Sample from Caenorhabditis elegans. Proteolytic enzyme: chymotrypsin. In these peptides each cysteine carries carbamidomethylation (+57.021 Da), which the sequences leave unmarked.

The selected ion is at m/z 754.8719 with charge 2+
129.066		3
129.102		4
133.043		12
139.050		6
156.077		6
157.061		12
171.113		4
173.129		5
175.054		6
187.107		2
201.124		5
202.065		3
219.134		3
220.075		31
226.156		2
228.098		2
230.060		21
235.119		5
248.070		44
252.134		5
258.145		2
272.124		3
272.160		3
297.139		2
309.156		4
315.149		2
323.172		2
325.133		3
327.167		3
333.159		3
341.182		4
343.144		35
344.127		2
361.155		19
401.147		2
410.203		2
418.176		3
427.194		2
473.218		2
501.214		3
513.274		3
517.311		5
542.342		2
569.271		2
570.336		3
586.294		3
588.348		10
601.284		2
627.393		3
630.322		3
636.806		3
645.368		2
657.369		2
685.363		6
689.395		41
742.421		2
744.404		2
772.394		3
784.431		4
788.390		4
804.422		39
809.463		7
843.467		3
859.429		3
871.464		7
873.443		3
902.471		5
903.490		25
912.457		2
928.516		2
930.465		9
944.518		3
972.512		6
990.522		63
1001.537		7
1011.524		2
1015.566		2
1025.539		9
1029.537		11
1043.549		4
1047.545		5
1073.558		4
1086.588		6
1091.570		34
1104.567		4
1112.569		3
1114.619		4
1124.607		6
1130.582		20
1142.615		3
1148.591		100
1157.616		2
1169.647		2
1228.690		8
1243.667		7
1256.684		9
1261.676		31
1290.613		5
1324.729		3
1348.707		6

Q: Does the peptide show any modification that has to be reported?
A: The answer is no.

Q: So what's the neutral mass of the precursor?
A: From (m/z − 1.00728) × 2 we get 1507.729 Da.

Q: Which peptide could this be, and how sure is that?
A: CSLGTSVDTARAAVT, probability 99%

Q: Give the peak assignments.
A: 133.043 (a(1)) | 171.113 (int(LG)) | 187.107 (int(SV)) | 201.124 (y(2)-H2O) | 219.134 (y(2)) | 220.075 (a(2)) | 230.060 (b(2)-H2O) | 248.070 (b(2)) | 258.145 (int(SLG)) | 272.160 (y(3)-H2O) | 333.159 (a(3)) | 343.144 (b(3)-H2O) | 361.155 (b(3)) | 418.176 (b(4)) | 501.214 (b(5)-H2O) | 517.311 (y(5)) | 570.336 (y(6)-H2O) | 588.348 (y(6)) | 601.284 (b(12)-H2O(2+)) | 636.806 (b(13)-H2O(2+)) | 689.395 (y(7)) | 804.422 (y(8)) | 903.490 (y(9)) | 972.512 (y(10)-H2O) | 990.522 (y(10)) | 1073.558 (y(11)-H2O) | 1091.570 (y(11)) | 1130.582 (y(12)-H2O) | 1148.591 (y(12)) | 1243.667 (y(13)-H2O) | 1261.676 (y(13)) | 1290.613 (b(13)) | 1348.707 (y(14))

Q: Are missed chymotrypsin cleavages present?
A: Cleavage was missed after L3, for a total of 1.

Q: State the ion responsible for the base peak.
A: m/z 1148.591 is assigned as y(12), that is, the last 12 residues (GTSVDTARAAVT), charge 1+.

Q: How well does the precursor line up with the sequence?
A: The expected m/z is 754.8723, making the error -0.5 ppm.

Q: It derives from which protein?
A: Acetyl-CoA hydrolase (acer-1, Q18599), residues 163 to 177.